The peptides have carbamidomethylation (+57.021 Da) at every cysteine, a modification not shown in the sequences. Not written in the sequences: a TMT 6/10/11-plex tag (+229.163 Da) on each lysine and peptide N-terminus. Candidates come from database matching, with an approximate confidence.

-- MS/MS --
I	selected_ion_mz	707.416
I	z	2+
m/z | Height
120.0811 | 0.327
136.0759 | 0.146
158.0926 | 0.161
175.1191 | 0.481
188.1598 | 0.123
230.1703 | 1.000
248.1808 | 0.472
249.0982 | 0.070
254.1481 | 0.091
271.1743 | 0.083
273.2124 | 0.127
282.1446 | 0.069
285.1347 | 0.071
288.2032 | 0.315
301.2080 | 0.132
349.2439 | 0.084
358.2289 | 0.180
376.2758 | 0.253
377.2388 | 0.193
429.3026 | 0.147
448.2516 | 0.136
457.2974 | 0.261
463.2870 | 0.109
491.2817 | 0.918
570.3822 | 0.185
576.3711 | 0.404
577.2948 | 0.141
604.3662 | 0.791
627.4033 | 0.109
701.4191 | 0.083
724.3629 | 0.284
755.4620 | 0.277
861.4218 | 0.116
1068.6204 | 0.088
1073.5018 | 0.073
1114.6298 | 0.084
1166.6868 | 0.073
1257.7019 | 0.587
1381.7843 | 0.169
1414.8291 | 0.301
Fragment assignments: 175.12 (y1), 288.20 (y2), 301.21 (b1), 358.23 (b2), 457.30 (b3), 570.38 (b4), 627.40 (b5), 755.46 (b6), 158.09 (y1-NH3), 271.17 (y2-NH3), 273.21 (a1), 429.30 (a3), 230.17 (cleaved tag)
Suggested sequence: AGVLGQLEEIR (confident)
Mods: only the fixed ones; Explained intensity: 36%; Bonds covered: 8 of 10; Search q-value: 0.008

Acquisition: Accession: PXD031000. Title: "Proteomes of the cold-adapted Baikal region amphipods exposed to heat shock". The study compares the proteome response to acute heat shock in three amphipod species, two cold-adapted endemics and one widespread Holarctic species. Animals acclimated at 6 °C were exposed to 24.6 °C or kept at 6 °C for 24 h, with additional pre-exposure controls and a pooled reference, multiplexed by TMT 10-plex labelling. Conditions of this sample: organism: Eulimnogammarus cyaneus; material: whole body; mixed conditions: heat shock (24.6 °C, 24 h), control 6 °C before and after exposition, pooled reference. Proteolysis was carried out with trypsin. Analysis was carried out on Q Exactive. Processing: isotope clusters collapsed and converted to charge 1; other peaks left as measured.